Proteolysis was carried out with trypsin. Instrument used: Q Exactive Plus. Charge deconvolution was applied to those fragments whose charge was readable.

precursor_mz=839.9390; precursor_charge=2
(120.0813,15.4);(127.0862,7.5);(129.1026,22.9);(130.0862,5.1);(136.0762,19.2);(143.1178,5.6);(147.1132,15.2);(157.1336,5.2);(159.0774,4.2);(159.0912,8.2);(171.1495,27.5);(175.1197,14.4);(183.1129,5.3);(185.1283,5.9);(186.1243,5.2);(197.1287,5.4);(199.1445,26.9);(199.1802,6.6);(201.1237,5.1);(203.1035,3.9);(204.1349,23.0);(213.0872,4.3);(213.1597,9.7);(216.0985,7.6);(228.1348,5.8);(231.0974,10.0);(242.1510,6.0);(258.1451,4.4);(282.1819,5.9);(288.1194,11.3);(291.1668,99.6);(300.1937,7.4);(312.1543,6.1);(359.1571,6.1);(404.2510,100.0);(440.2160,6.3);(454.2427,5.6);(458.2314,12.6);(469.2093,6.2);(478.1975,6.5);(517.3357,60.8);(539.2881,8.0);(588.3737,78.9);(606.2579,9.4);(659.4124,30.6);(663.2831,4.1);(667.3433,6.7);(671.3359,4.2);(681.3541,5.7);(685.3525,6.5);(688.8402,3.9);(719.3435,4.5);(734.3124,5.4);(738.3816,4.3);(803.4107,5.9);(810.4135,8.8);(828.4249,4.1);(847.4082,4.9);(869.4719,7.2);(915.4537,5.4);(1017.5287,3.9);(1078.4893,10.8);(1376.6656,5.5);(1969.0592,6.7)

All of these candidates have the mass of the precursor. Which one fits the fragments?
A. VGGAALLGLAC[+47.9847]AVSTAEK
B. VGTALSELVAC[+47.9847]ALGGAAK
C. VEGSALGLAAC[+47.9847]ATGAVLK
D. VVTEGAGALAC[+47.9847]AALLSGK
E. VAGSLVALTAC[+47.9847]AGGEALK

Pick D, VVTEGAGALAC[+47.9847]AALLSGK. How many b and y ions does each candidate match? 1 for A, 2 for B, 5 for C, 11 for D and 2 for E.

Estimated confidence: 90%
Fragment matches: y1-H2O (129.1026), y1-NH3 (130.0862), y1 (147.1132), internal AL-CO (157.1336), a2 (171.1495), internal VT-H2O (183.1129), internal AL (185.1283), y2-H2O (186.1243), b2 (199.1445), internal VT (201.1237), internal TE-CO (203.1035), y2 (204.1349), internal TE-H2O (213.0872), internal TE (231.0974), internal GAL (242.1510), internal LSG (258.1451), b3-H2O (282.1819), internal TEG (288.1194), y3 (291.1668), b3 (300.1937), internal TEGA (359.1571), y4 (404.2510), y5 (517.3357), b6-H2O (539.2881), y6 (588.3737), y7 (659.4124), b8-H2O (667.3433), b8 (685.3525), b10 (869.4719)